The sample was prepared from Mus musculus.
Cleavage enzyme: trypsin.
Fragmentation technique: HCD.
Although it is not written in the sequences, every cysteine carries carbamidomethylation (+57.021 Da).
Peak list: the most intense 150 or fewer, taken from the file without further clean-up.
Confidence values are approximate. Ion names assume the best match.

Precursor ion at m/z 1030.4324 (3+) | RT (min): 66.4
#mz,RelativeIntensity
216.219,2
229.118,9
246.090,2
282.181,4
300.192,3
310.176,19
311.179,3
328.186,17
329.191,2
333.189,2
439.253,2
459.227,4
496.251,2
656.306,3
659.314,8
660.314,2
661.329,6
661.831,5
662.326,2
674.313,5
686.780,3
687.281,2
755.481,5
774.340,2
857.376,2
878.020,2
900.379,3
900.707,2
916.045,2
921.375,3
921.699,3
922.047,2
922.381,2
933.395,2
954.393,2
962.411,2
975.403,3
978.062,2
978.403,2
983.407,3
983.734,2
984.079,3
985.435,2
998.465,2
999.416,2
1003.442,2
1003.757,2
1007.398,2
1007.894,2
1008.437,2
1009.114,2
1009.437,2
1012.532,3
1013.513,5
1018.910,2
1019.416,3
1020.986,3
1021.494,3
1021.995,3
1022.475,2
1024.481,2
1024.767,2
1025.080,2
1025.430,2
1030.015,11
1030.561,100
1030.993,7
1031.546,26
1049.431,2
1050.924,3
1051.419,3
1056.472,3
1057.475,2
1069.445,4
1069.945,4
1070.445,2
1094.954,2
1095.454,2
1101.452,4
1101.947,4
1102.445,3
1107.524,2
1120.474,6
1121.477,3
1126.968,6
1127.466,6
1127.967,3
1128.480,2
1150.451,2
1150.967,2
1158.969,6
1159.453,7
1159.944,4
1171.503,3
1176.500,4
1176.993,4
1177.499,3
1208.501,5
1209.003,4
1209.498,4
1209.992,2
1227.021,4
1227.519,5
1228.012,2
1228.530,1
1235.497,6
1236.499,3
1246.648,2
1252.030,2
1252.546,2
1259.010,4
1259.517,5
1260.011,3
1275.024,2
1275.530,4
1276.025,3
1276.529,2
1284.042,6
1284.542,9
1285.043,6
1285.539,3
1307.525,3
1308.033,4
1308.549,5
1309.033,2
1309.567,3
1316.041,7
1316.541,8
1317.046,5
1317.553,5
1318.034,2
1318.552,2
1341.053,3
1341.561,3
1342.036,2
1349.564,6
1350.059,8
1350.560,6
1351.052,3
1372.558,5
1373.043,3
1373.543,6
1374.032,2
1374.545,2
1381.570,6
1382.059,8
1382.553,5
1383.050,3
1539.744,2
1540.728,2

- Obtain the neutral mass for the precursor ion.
  First m/z − 1.00728, then × 3: 3088.275 Da.

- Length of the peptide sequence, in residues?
  Residues: 26.

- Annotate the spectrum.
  {"229.12": "b2", "246.09": "MN internal", "300.19": "a3", "310.18": "b3-H2O", "311.18": "b3-H2O isotope", "328.19": "b3", "329.19": "b3 isotope", "333.19": "y3", "459.23": "b4", "496.25": "y4", "656.31": "b6-H2O", "659.31": "y5", "660.31": "y5 isotope", "674.31": "b6", "686.78": "y11++", "687.28": "y11++ isotope", "774.34": "y6", "857.38": "y7-CH4SO", "921.38": "y7", "922.38": "y7 isotope", "954.39": "y24+++", "975.40": "y16-CH4SO++", "983.41": "y25+++", "983.73": "y25+++ isotope", "985.44": "y8-CH4SO", "1007.40": "y16++", "1007.89": "y16++ isotope", "1024.77": "parent-NH3+++", "1049.43": "y8", "1050.92": "y17++", "1051.42": "y17++ isotope", "1056.47": "y9-CH4SO", "1057.48": "y9-CH4SO isotope", "1069.45": "y18-CH4SO++", "1069.95": "y18-CH4SO++ isotope", "1070.45": "y18-CH4SO++ 2nd isotope", "1101.45": "y18++", "1101.95": "y18++ isotope", "1102.45": "y18++ 2nd isotope", "1120.47": "y9", "1121.48": "y9 isotope", "1158.97": "y19++", "1171.50": "y10-CH4SO", "1176.50": "y20-CH4SO++", "1176.99": "y20-CH4SO++ isotope", "1177.50": "y20-CH4SO++ 2nd isotope", "1208.50": "y20++", "1209.00": "y20++ isotope", "1209.50": "y20++ 2nd isotope", "1209.99": "y20++ 3rd isotope", "1227.02": "y21-CH4SO++", "1227.52": "y21-CH4SO++ isotope", "1228.01": "y21-CH4SO++ 2nd isotope", "1235.50": "y10", "1236.50": "y10 isotope", "1259.01": "y21++", "1259.52": "y21++ isotope", "1260.01": "y21++ 2nd isotope", "1284.04": "y22-CH4SO++", "1284.54": "y22-CH4SO++ isotope", "1285.04": "y22-CH4SO++ 2nd isotope", "1285.54": "y22-CH4SO++ 3rd isotope", "1307.53": "y22-NH3++", "1308.03": "y22-NH3++ isotope", "1316.04": "y22++", "1316.54": "y22++ isotope", "1317.05": "y22++ 2nd isotope", "1317.55": "y22++ 3rd isotope", "1349.56": "y23-CH4SO++", "1350.06": "y23-CH4SO++ isotope", "1350.56": "y23-CH4SO++ 2nd isotope", "1351.05": "y23-CH4SO++ 3rd isotope", "1372.56": "y11", "1381.57": "y23++"}

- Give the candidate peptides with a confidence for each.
  #1 [Acetyl]-VSVMNTVDTSHEDM[Oxidation]IHDAQM[Oxidation]DYYGTR: 0.99